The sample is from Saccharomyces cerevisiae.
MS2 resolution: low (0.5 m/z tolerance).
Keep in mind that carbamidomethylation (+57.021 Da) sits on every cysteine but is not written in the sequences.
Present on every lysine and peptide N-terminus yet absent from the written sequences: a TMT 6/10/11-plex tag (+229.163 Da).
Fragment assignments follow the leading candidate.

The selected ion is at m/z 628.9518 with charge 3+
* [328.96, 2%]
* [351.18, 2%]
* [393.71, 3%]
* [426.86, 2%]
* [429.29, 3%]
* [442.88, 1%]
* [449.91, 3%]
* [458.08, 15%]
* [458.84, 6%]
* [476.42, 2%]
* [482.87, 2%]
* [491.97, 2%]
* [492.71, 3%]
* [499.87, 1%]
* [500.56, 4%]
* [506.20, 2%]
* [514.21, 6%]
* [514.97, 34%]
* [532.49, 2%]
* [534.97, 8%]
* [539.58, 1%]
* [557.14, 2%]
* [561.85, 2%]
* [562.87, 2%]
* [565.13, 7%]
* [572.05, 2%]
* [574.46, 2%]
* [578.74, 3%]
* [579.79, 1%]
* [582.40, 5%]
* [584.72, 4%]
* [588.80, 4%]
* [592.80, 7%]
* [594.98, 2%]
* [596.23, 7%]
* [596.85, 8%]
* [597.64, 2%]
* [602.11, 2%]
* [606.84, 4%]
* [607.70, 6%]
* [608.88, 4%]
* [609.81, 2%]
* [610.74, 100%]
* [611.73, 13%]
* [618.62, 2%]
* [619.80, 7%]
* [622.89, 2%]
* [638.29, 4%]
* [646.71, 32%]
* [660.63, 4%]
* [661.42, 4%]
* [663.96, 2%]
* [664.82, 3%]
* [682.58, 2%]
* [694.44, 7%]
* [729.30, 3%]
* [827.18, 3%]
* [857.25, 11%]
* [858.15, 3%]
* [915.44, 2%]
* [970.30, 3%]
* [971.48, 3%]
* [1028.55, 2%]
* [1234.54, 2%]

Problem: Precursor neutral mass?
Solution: Using (m/z − 1.00728) × 3, the mass is 1883.834 Da.

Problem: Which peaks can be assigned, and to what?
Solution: 393.71 [b5++], 429.29 [y7++], 458.08 [b6++], 514.97 [b7++], 565.13 [y5], 578.74 [y10++], 596.23 [b8++], 660.63 [b9++], 729.30 [b4], 827.18 [b12++], 857.25 [y7], 858.15 [y7 isotope], 970.30 [y8], 1028.55 [b7]

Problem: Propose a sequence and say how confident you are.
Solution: HSM(ox)QGEIYEDAM(ox)GR
Confidence: secure

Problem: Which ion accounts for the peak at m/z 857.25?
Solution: The peak at m/z 857.25 is the ion y7, which here means the last 7 residues (YEDAMGR), charge 1+.